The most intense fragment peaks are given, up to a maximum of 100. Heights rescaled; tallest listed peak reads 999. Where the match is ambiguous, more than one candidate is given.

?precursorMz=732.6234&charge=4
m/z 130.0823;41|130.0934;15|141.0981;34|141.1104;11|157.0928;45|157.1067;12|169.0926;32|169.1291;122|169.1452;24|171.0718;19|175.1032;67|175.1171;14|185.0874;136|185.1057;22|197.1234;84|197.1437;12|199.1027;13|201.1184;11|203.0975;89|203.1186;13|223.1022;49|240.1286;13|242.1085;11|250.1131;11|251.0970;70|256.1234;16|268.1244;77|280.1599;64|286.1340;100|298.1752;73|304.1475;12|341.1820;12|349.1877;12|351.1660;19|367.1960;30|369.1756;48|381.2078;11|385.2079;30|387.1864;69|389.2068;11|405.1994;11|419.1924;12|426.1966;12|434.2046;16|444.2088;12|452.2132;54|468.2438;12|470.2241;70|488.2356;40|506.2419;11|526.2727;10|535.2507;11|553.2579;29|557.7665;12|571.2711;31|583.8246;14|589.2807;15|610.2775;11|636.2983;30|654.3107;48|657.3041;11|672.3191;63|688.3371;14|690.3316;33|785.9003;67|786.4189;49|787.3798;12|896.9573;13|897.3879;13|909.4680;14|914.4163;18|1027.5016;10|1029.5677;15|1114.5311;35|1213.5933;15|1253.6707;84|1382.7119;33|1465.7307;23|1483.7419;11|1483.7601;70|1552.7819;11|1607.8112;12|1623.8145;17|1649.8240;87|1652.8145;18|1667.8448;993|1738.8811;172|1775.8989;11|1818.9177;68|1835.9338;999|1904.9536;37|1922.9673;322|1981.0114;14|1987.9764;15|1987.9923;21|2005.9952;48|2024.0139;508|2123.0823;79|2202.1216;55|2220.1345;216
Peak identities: 175.1171 -> y1 | 583.8246 -> y11++ | 1253.6707 -> y12 | 1382.7119 -> y13 | 1483.7601 -> y14 | 785.9003 -> y15++ | 1667.8448 -> y16 | 1738.8811 -> y17 | 1835.9338 -> y18 | 1922.9673 -> y19 | 2024.0139 -> y20 | 2123.0823 -> y21 | 2220.1345 -> y22 | 304.1475 -> b3 | 405.1994 -> b4 | 506.2419 -> b5 | 157.1067 -> y1-H2O | 1552.7819 -> y15-H2O | 1649.8240 -> y16-H2O | 1818.9177 -> y18-NH3 | 909.4680 -> y18-H2O++ | 1904.9536 -> y19-H2O | 2005.9952 -> y20-H2O | 2202.1216 -> y22-H2O | 387.1864 -> b4-H2O | 488.2356 -> b5-H2O | 589.2807 -> b6-H2O | 690.3316 -> b7-H2O | 787.3798 -> b8-H2O | 298.1752 -> TPV internal | 385.2079 -> PVTS internal
Ranked matches:
  TTTTTTTPVTSPAPSTESHSRPTGTVVGR	99%
Mods: none
Chemical formula: C121H203N37O47
Calculated mass: 2926.4632 Da
Cleavages seen: 16 of 28
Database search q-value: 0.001
Precursor neutral mass: 2926.464 Da
Order taken from the database: H19-G28

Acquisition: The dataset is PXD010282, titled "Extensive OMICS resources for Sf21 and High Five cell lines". The study covers Spodoptera frugiperda and Trichoplusia ni. Experimental condition: strain: Sf21; material: cells; extract: tryptic peptides, high pH reversed-phase prefractionated; method: MaxQuant Andromeda peak list, HCD FTMS. Proteolysis: trypsin. These are deconvoluted peaks, so an ion of higher charge, the precursor included, can appear at its 1+ m/z.